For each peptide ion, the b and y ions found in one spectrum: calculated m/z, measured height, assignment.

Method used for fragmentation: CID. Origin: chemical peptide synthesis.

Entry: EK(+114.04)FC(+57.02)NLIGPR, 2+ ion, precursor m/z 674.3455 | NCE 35
moz:329.193 abundance:100 annotation:y3
moz:976.503 abundance:56 annotation:y8
moz:442.277 abundance:28 annotation:y4
moz:829.435 abundance:28 annotation:y7
moz:1019.498 abundance:18 annotation:b7
moz:372.188 abundance:12 annotation:b2
moz:555.361 abundance:11 annotation:y5
moz:272.172 abundance:10 annotation:y2
moz:519.256 abundance:10 annotation:b3
moz:609.824 abundance:9 annotation:y9^2
moz:669.404 abundance:8 annotation:y6
moz:906.414 abundance:4 annotation:b6
moz:793.330 abundance:3 annotation:b5
moz:1076.519 abundance:3 annotation:b8
moz:1173.572 abundance:3 annotation:b9
moz:488.755 abundance:2 annotation:y8^2
moz:587.290 abundance:2 annotation:b9^2
moz:679.287 abundance:2 annotation:b4

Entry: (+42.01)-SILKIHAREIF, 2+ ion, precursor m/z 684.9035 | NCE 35
moz:602.364 abundance:100 annotation:b10^2
moz:772.410 abundance:86 annotation:y6
moz:885.494 abundance:79 annotation:y7
moz:545.822 abundance:52 annotation:b9^2
moz:564.314 abundance:41 annotation:y4
moz:635.351 abundance:34 annotation:y5
moz:597.397 abundance:30 annotation:b5
moz:1013.589 abundance:29 annotation:y8
moz:620.382 abundance:20 annotation:y10^2
moz:481.301 abundance:17 annotation:b8^2
moz:356.218 abundance:16 annotation:b3
moz:734.456 abundance:16 annotation:b6
moz:507.298 abundance:14 annotation:y8^2
moz:243.134 abundance:11 annotation:b2
moz:805.493 abundance:10 annotation:b7
moz:961.594 abundance:8 annotation:b8
moz:484.313 abundance:5 annotation:b4
moz:386.709 abundance:4 annotation:y6^2
moz:1126.673 abundance:4 annotation:y9
moz:443.251 abundance:3 annotation:y7^2
moz:1090.637 abundance:3 annotation:b9
moz:279.170 abundance:1 annotation:y2
moz:1203.721 abundance:1 annotation:b10

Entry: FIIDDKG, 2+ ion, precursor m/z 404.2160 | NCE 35
moz:547.272 abundance:100 annotation:y5
moz:261.160 abundance:38 annotation:b2
moz:434.188 abundance:9 annotation:y4
moz:319.161 abundance:4 annotation:y3
moz:374.244 abundance:3 annotation:b3
moz:489.271 abundance:3 annotation:b4
moz:366.700 abundance:2 annotation:b6^2
moz:660.356 abundance:2 annotation:y6